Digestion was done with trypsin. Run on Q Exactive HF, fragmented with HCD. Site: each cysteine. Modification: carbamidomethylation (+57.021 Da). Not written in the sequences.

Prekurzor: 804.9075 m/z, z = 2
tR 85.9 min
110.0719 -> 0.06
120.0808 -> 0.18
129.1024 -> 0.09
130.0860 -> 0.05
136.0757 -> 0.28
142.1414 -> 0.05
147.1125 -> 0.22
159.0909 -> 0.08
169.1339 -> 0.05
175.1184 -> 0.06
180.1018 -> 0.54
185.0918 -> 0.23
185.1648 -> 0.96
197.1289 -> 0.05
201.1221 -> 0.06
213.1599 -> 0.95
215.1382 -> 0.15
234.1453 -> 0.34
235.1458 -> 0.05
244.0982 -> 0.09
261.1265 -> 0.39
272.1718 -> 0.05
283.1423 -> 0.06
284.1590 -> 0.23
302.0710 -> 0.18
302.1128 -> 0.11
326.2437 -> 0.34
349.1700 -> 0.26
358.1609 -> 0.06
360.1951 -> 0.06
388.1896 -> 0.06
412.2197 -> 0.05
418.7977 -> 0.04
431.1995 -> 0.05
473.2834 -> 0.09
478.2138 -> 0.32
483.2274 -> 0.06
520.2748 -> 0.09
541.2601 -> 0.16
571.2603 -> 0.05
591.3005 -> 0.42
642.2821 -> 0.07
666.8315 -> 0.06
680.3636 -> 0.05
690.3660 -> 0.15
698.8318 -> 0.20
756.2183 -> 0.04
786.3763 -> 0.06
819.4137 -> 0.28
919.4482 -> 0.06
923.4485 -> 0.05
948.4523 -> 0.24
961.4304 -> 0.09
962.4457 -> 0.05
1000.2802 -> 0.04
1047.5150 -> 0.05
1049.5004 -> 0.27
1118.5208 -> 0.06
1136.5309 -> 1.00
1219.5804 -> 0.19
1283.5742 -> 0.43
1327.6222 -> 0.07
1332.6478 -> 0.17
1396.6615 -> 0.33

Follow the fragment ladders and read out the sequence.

Precursor: m/z 804.9075; charge: 2+; neutral mass: 1607.800 Da.

y ions read from the C-terminal end; the starting point is water plus a proton (19.018):
y1 147.1125: +128.0947 = K
y2 234.1453: +87.0328 = S
y3 349.1700: +115.0247 = D
y4 478.2138: +129.0438 = E
y5 591.3005: +113.0867 = L/I
y6 690.3660: +99.0655 = V
y7 819.4137: +129.0477 = E
y8 948.4523: +129.0386 = E
y9 1049.5004: +101.0481 = T
y10 1136.5309: +87.0305 = S
y11 1283.5742: +147.0433 = M(+15.99)
y12 1396.6615: +113.0873 = L/I
Subtract the last y ion from the whole peptide (MH+): 212.15 = perhaps L/I + V (order unknown)

The b-ion series, read from the N-terminus, with a start of 1.007 (one proton):
b2 213.1599: +212.1526 = perhaps L/I + V (order unknown)
b3 326.2437: +113.0838 = L/I
b4 473.2834: +147.0397 = M(+15.99)
b(n) 919.4482: +446.1648 = a gap (residues unknown)

The steps fix [gap 212.1526]LM[+15.9949]STEEVLEDSK, where a mass stands for residues that they leave open. Each L may be isoleucine.

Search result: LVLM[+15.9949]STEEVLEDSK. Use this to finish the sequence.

Gap 212.1526 -> LV (212.152)
The peptide's calculated mass is 1607.796 Da.

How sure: 99%
Assignments:
129.1024: y1-H2O
130.0860: y1-NH3
147.1125: y1
185.1648: a2
213.1599: b2
234.1453: y2
261.1265: int LM[+15.9949]
326.2437: b3
349.1700: y3
358.1609: int EEV
360.1951: int VLM[+15.9949]
473.2834: b4
478.2138: y4
591.3005: y5
642.2821: y11(2+)
666.8315: y12-CH4SO(2+)
690.3660: y6
698.8318: y12(2+)
819.4137: y7
919.4482: b8
948.4523: y8
1049.5004: y9
1118.5208: y10-H2O
1136.5309: y10
1283.5742: y11
1332.6478: y12-CH4SO
1396.6615: y12